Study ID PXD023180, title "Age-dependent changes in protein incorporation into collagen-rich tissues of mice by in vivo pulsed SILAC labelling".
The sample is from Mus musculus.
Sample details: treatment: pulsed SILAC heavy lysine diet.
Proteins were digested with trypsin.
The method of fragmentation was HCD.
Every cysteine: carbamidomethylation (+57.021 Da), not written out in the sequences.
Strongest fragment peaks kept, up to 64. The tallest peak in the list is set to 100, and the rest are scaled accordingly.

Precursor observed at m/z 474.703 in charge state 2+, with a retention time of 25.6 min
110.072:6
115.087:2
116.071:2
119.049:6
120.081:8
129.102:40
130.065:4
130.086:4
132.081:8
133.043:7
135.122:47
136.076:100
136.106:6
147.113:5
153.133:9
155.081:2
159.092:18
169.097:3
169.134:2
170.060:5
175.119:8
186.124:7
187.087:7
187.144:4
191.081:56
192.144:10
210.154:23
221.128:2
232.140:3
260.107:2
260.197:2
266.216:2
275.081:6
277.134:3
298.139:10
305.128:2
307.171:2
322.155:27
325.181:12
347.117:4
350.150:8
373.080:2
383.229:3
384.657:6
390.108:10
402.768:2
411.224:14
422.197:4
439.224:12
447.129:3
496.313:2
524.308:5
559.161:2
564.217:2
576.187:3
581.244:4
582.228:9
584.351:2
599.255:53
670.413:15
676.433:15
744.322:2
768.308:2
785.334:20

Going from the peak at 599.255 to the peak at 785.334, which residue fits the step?
The peaks are 186.079 apart, matching tryptophan (W) with residue mass 186.079.

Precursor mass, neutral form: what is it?
The calculation (m/z − 1.00728) × 2 returns 947.391 Da.

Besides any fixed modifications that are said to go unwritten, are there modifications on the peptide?
Yes. Present: a heavy SILAC label on K7.

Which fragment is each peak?
153.133 -> y1; 210.154 -> y2; 325.181 -> y3; 439.224 -> y4; 599.255 -> y5; 785.334 -> y6; 350.150 -> b2; 135.122 -> y1-H2O; 136.106 -> y1-NH3; 192.144 -> y2-H2O; 307.171 -> y3-H2O; 422.197 -> y4-NH3; 581.244 -> y5-H2O; 582.228 -> y5-NH3; 768.308 -> y6-NH3; 384.657 -> y6-NH3^2+; 322.155 -> a2; 275.081 -> CN internal; 347.117 -> WC internal; 390.108 -> CND internal; 447.129 -> CNDG internal; 576.187 -> WCND internal; 133.043 -> imm(C(cam)); 136.076 -> imm(Y); 159.092 -> imm(W)

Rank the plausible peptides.
YWCNDGK(+6) (99%)

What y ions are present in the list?
y1, y2, y3, y4, y5 and y6.

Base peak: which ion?
m/z 136.076 is imm(Y): the immonium ion of tyrosine.

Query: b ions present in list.
b2.

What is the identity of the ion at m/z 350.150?
m/z: 350.150 | Ion: b2 | Description: the first 2 residues (YW), charge 1+